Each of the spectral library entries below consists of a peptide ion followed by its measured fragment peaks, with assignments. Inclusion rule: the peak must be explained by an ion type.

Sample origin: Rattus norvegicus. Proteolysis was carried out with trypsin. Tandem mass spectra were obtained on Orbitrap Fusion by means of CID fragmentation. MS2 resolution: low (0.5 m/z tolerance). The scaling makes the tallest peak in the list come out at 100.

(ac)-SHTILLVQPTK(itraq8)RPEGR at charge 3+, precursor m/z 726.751
232.14 <6> [y2] 249.12 <4> [b2-H2O] 267.08 <8> [b2] 350.12 <20> [b3-H2O] 351.16 <4> [b3-H2O M+1] 368.14 <19> [b3]
458.26 <4> [y4] 463.29 <28> [b4-H2O] 464.24 <6> [b4-H2O M+1] 481.30 <12> [b4] 482.24 <4> [b4 M+1] 576.36 <3> [b5-H2O]
594.37 <25> [b5] 595.34 <5> [b5 M+1] 622.90 <20> [y8^2] 686.92 <14> [y9^2] 707.46 <13> [b6] 720.80 <69> [parent-H2O^3]
736.45 <33> [y10^2] 793.02 <45> [y11^2] 806.46 <5> [b7] 849.53 <100> [y12^2] 906.08 <40> [y13^2] 956.63 <60> [y14^2]
974.05 <11> [b14^2] 1002.56 <4> [b15^2]
Posterior probability: 99%

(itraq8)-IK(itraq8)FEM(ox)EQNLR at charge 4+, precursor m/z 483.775
402.36 <18> [y3] 403.75 <20> [y6^2] 418.32 <29> [b1] 425.81 <100> [b2^2] 468.24 <62> [y7^2] 499.38 <35> [b3^2]
530.31 <21> [y4] 541.78 <16> [y8^2] 563.87 <35> [b4^2] 637.44 <9> [b5^2] 659.39 <27> [y5] 660.43 <11> [y5 M+1]
806.44 <16> [y6] 807.36 <9> [y6 M+1]
Posterior probability: 98%

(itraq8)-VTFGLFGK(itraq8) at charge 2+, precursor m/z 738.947
376.34 <10> [a1] 404.41 <56> [b1] 405.30 <11> [b1 M+1] 451.41 <18> [y1] 487.38 <10> [b2-H2O] 505.44 <13> [b2]
508.43 <20> [y2] 624.39 <15> [a3] 634.53 <27> [b3-H2O] 635.42 <28> [b3-NH3] 652.45 <23> [b3] 655.50 <22> [y3]
656.56 <8> [y3 M+1] 709.43 <20> [b4] 730.00 <66> [parent-H2O^2] 768.50 <9> [y4] 822.56 <25> [b5] 823.56 <7> [b5 M+1]
825.56 <39> [y5] 826.61 <11> [y5 M+1] 969.64 <23> [b6] 970.67 <10> [b6 M+1] 972.64 <27> [y6] 973.62 <13> [y6 M+1]
1026.62 <9> [b7] 1073.68 <100> [y7] 1074.66 <53> [y7 M+1]
Posterior probability: 99%

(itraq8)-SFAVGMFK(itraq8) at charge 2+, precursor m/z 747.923
392.25 <19> [b1] 451.39 <35> [y1] 539.36 <16> [b2] 598.39 <16> [y2] 610.36 <47> [b3] 709.40 <75> [b4]
729.48 <31> [y3] 738.96 <100> [parent-H2O^2] 786.53 <55> [y4] 885.51 <43> [y5] 897.48 <19> [b6] 1044.62 <22> [b7]
1103.76 <26> [y7]
Posterior probability: 99%

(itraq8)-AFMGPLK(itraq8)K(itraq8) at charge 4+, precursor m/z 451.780
356.24 <81> [b4^2] 365.25 <93> [y4^3] 376.24 <18> [b1] 384.32 <59> [y5^3] 404.77 <21> [b5^2] 523.38 <54> [b2]
547.40 <100> [y4^2] 575.91 <66> [y5^2] 641.48 <14> [y6^2] 654.43 <30> [b3] 655.36 <9> [b3 M+1] 711.42 <51> [b4]
712.38 <13> [b4 M+1]
Posterior probability: 98%